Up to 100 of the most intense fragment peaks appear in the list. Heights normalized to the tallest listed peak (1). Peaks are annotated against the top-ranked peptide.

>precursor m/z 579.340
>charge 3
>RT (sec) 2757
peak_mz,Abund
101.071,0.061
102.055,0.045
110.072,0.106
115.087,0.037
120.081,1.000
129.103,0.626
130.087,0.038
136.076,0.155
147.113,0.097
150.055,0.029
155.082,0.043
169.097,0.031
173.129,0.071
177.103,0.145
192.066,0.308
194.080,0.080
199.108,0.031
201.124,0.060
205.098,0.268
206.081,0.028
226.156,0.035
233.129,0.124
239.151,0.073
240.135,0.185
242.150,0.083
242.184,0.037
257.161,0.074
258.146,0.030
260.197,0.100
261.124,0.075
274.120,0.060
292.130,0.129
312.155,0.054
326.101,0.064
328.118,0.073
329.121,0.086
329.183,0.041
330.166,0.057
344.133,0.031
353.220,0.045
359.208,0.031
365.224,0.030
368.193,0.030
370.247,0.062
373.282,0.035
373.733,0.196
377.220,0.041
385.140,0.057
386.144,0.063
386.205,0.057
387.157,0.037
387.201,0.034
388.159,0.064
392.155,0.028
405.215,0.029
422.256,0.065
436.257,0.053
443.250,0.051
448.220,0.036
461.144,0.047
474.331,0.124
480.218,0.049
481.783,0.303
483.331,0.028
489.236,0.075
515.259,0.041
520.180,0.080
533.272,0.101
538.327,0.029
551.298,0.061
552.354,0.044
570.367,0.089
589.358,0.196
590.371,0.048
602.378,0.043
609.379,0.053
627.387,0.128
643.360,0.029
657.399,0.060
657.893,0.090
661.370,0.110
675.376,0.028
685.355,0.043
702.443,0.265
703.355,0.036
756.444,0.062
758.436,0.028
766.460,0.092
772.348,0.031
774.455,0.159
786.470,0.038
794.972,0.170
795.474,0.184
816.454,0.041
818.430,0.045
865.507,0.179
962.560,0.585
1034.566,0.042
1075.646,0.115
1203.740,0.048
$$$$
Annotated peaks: 147.113 y1 +K, 260.197 y2 +L, 373.282 y3 +L, 474.331 y4 +T, 589.358 y5 +D, 702.443 y6 +I, 865.507 y7 +Y, 962.560 y8 +P, 481.783 y8(2+), 1075.646 y9 +L, 538.327 y9(2+), 1203.740 y10 +K, 602.378 y10(2+), 766.460 y13(2+) +SLQ, 794.972 y14(2+) +G, 205.098 b2 +FG, 292.130 b3 +S, 405.215 b4 +L, 533.272 b5 +Q, 661.370 b6 +K, 774.455 b7 +L, 436.257 b8(2+) +P, 1034.566 b9 +Y, 129.103 y1-H2O, 130.087 y1-NH3, 657.399 y11-H2O(2+), 657.893 y11-NH3(2+), 274.120 b3-H2O, 387.201 b4-H2O, 515.259 b5-H2O, 643.360 b6-H2O, 756.444 b7-H2O, 177.103 a2, 377.220 a4, 173.129 int. SL-CO, 201.124 int. SL, 233.129 int. PY-CO, 240.135 int. GSL-H2O, 242.150 int. LQ, 257.161 int. QK, 258.146 int. GSL, 261.124 int. PY, 312.155 int. IDT-H2O, 329.183 int. SLQ, 330.166 int. IDT, 370.247 int. LQK, 386.205 int. GSLQ, 443.250 int. IDTL, 483.331 int. LQKL, 489.236 int. PYID, 101.071 imm(Q), 120.081 imm(F), 136.076 imm(Y), 795.474 y14(2+)+i
Rank 1: FGSLQKLPYIDTLLK - 0.99
Molecular formula: C83H134N18O22 | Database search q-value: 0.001 | Protein: Cytochrome b-c1 complex subunit 2, mitochondrial (LOC103510564, A0A3Q0J125) | Protein positions: 371-385

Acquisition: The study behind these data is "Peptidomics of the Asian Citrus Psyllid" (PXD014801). Species sampled: Diaphorina citri. No enzymatic digestion preceded the measurement of these peptides. Measurements were performed with Orbitrap Fusion Lumos as the instrument.